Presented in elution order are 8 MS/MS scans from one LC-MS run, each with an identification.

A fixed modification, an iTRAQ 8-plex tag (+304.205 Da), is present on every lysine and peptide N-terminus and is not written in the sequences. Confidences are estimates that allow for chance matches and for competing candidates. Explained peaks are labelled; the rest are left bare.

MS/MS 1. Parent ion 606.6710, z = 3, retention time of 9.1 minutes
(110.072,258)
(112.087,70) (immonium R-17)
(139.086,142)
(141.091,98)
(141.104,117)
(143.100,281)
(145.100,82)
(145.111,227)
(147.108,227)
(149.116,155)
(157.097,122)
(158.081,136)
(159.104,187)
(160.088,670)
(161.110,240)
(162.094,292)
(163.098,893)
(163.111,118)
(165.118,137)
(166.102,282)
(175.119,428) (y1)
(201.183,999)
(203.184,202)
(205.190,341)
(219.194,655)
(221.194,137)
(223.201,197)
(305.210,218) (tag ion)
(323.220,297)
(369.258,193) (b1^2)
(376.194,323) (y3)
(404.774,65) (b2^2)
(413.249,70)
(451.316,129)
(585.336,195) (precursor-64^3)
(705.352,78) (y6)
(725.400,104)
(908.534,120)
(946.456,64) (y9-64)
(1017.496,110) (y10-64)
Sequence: KAGM[Oxidation]TTLDSNR (probable, 90%)

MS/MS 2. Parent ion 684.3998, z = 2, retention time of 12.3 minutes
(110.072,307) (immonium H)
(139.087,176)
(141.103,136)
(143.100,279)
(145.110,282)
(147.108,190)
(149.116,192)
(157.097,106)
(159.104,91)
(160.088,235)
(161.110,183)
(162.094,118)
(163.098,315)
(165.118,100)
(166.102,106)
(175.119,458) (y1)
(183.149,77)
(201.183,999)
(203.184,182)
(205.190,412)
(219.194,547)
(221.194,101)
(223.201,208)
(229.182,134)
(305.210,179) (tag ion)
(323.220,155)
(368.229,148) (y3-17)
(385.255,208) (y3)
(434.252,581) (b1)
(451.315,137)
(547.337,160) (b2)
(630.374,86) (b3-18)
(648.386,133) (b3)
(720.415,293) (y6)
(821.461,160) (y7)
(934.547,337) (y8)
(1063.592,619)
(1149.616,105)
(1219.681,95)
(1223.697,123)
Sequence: ELTPTHPIR (secure, 99%)

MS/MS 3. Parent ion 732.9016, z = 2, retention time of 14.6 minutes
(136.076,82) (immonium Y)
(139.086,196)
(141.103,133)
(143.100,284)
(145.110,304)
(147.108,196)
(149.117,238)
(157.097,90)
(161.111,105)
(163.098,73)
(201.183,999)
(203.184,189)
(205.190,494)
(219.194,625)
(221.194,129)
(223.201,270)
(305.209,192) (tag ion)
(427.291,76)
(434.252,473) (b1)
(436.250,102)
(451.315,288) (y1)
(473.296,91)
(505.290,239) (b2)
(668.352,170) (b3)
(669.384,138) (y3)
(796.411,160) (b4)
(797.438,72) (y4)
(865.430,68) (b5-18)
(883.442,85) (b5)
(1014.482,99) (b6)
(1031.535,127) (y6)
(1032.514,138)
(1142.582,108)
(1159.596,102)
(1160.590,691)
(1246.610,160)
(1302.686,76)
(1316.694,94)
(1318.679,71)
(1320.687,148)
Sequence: EAYQSMK (secure, 99%)

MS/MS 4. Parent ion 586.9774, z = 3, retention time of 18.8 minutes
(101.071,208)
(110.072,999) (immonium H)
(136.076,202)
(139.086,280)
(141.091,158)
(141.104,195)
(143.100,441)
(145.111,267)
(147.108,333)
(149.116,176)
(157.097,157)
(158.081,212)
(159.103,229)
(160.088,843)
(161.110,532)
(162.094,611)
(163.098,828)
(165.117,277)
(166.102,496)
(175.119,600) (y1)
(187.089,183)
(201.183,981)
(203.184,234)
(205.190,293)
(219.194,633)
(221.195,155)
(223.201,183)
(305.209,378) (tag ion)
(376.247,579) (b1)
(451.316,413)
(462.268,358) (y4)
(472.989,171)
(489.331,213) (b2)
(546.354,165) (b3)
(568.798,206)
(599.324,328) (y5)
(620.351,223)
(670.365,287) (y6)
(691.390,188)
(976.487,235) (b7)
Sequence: AIGADEDLAHSSIR (secure, 99%)

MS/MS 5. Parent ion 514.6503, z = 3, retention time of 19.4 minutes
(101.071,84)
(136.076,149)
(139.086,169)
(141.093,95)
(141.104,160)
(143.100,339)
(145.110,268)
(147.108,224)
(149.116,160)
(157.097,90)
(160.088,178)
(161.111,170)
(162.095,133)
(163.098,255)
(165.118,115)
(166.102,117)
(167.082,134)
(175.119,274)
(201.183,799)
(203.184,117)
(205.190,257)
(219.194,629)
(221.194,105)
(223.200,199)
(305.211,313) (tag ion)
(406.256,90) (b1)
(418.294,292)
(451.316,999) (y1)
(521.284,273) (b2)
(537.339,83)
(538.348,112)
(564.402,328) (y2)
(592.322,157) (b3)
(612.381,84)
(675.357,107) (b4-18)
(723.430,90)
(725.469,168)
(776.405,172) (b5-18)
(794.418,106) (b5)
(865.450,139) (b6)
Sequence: TDATTAIIK (secure, 99%)

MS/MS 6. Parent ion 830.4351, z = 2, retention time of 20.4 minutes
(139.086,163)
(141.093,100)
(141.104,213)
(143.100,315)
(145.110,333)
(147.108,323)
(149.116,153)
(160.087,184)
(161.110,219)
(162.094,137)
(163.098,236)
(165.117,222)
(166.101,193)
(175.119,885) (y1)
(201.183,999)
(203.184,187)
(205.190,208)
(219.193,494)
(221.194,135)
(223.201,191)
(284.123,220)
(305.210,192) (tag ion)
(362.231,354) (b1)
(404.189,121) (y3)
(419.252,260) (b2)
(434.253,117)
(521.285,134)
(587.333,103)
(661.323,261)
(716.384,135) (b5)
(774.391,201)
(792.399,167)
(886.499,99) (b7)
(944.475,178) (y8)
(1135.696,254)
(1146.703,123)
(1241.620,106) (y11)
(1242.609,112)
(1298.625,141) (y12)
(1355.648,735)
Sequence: GGPAEGLLQENDR (secure, 99%)

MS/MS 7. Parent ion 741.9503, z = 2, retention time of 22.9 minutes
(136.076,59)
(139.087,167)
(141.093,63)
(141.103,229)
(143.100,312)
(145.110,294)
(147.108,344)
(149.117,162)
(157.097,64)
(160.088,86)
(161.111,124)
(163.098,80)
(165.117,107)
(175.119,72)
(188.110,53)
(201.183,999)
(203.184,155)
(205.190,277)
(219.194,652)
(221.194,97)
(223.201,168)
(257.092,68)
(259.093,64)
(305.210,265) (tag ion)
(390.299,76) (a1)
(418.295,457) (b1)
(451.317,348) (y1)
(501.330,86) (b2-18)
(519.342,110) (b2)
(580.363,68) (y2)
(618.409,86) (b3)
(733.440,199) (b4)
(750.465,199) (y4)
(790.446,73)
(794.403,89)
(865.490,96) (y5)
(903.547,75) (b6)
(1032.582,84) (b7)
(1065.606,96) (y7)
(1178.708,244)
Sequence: LTVDGLEK (secure, 99%)

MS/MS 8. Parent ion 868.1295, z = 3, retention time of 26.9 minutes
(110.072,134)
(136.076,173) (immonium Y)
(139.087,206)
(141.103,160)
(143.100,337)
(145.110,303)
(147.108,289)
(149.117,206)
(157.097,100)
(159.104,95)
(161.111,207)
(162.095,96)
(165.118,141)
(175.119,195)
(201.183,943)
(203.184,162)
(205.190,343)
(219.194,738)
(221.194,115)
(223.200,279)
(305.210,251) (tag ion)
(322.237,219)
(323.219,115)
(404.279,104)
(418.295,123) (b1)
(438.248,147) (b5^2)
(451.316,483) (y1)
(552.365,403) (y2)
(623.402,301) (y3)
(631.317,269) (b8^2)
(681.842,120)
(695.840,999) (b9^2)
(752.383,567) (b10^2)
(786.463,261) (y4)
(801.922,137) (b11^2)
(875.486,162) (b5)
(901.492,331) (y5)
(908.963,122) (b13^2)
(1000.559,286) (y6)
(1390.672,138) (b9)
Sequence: LRGEDQEEELVVDYATK (secure, 99%)

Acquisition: The sample material stems from Acanthochromis polyacanthus. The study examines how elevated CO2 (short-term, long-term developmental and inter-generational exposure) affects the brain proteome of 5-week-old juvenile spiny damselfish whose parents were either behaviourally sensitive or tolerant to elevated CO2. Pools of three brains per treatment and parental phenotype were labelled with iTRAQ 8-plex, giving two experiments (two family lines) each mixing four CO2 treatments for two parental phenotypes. Conditions of this sample: material: whole brain; time: juvenile, 5 weeks old; extract: protein, tryptic peptides, SCX fractionated; mixed channels: control and elevated CO2 (short-term, long-term, inter-generational) for sensitive and tolerant parental phenotypes. Protease used: trypsin. Instrument for these spectra: Q Exactive HF.